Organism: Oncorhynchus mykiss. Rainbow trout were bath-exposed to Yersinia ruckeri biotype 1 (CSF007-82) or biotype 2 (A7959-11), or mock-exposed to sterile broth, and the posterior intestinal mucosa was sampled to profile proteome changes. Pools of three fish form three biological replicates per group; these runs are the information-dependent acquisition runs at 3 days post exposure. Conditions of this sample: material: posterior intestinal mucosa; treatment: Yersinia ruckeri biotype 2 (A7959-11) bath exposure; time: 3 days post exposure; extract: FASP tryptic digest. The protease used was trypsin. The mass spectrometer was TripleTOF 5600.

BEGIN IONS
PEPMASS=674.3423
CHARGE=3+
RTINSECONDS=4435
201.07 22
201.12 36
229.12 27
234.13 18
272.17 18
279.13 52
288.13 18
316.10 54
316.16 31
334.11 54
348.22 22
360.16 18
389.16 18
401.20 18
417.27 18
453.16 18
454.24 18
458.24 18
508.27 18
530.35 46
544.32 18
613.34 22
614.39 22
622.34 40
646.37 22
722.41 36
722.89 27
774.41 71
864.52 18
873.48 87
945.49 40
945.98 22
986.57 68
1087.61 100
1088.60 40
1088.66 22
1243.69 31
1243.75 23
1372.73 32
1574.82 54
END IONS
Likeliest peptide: MSDIMAEGVTIVEDINKR
Conf.: very high
PTMs: none; Precursor error: +4.0 ppm; Cleavages seen: 9 of 17; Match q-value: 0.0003; Neutral mass: 2020.005 Da
Peaks accounted for: b2-H2O at 201.07; int(VT) at 201.12; int(DI) at 229.12; b3-H2O at 316.10; b3 at 334.11; y9++ at 544.32; y11-H2O++ at 613.34; y11++ at 622.34; y6 at 774.41; y7 at 873.48; y17++ at 945.49; y8 at 986.57; y9 at 1087.61; y11 at 1243.69; y12 at 1372.73; y14 at 1574.82